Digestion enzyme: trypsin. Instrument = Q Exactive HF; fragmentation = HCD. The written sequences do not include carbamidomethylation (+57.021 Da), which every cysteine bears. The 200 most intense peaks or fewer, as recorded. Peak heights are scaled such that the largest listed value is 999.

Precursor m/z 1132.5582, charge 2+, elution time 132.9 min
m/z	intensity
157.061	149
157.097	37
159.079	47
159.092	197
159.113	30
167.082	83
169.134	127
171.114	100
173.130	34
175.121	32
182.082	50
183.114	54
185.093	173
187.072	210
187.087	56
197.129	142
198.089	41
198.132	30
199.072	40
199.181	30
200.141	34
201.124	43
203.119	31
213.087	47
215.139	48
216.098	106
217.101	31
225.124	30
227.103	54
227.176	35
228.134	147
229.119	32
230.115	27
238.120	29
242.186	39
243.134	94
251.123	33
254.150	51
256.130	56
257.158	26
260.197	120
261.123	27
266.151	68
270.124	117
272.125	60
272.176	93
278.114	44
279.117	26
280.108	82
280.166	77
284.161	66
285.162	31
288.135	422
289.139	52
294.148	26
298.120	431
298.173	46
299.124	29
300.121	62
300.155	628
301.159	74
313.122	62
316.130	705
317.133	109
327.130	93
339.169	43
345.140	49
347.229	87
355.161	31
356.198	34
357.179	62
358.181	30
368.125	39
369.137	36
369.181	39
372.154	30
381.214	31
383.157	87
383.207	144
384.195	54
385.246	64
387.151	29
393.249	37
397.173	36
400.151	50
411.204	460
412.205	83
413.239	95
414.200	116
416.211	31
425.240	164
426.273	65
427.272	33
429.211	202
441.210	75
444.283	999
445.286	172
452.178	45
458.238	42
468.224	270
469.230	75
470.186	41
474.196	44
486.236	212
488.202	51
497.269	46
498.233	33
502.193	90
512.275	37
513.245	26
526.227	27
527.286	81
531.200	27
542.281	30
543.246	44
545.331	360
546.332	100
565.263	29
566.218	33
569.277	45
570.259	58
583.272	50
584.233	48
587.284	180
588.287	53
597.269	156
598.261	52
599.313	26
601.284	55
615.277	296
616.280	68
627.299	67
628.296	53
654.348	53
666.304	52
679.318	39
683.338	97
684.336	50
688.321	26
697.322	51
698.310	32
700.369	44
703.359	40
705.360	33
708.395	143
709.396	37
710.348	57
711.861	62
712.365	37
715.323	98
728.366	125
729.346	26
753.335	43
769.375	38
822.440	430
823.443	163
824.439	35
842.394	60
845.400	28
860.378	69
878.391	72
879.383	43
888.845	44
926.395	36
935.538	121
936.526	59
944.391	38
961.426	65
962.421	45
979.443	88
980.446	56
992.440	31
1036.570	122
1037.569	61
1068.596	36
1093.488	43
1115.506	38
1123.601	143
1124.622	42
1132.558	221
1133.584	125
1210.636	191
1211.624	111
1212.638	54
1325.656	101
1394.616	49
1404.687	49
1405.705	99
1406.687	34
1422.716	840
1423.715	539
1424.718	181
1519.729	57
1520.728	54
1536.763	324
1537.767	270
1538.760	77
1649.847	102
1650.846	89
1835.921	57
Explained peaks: 260.197 y2, 347.229 y3, 444.283 y4, 545.331 y5, 708.395 y6, 822.440 y7, 1036.570 y9, 1123.601 y10, 1210.636 y11, 1325.656 y12, 1422.716 y13, 711.861 y13^2, 1536.763 y14, 1649.847 y15, 1835.921 y17, 316.130 b2, 429.211 b3, 486.236 b4, 615.277 b5, 728.366 b6, 242.186 y2-H2O, 426.273 y4-H2O, 1519.729 y14-NH3, 298.120 b2-H2O, 411.204 b3-H2O, 468.224 b4-H2O, 597.269 b5-H2O, 710.348 b6-H2O, 288.135 a2, 458.238 a4, 587.284 a5, 700.369 a6, 1132.558 prec^2, 157.097 int PS-CO, 159.079 int GE-CO, 167.082 int PS-H2O, 171.114 int IG, 173.130 int SL-CO, 183.114 int SL-H2O, 185.093 int PS, 187.072 int GE, 197.129 int TI-H2O, 200.141 int IN-CO, 201.124 int SL, 213.087 int PD, 215.139 int TI, 225.124 int EI-H2O, 228.134 int IN, 243.134 int EI, 278.114 int NY, 300.121 int PDS, 300.155 int IGE, 327.130 int NPD, 339.169 int EIN-H2O, 357.179 int EIN, 387.151 int PDSS, 413.239 int IGEI, 414.200 int GEIN, 488.202 int PDSST, 601.284 int PDSSTI, 159.092 imm W, 198.132 int TI-H2O+i, 289.139 a2+i, 299.124 b2-H2O+i, 301.159 int IGE+i, 317.133 b2+i, 358.181 int EIN+i, 412.205 b3-H2O+i, 427.272 y4-H2O+i, 445.286 y4+i, 469.230 b4-H2O+i, 546.332 y5+i, 588.287 a5+i, 616.280 b5+i, 709.396 y6+i, 712.365 y13^2+i, 823.443 y7+i, 824.439 y7+2i, 1037.569 y9+i, 1423.715 y13+i, 1424.718 y13+2i, 1520.728 y14-NH3+i, 1537.767 y14+i, 1538.760 y14+2i, 1650.846 y15+i
Best match: EWIGEINPDSSTINYTPSLK
Confidence: 0.99
PTMs: none
Calculated monoisotopic mass: 2263.1008 Da
Precursor mass error: +0.4 ppm
Cleavages seen: 16 of 19
Order not fixed by the main ion series: E1-W2, T12-I13, L19-K20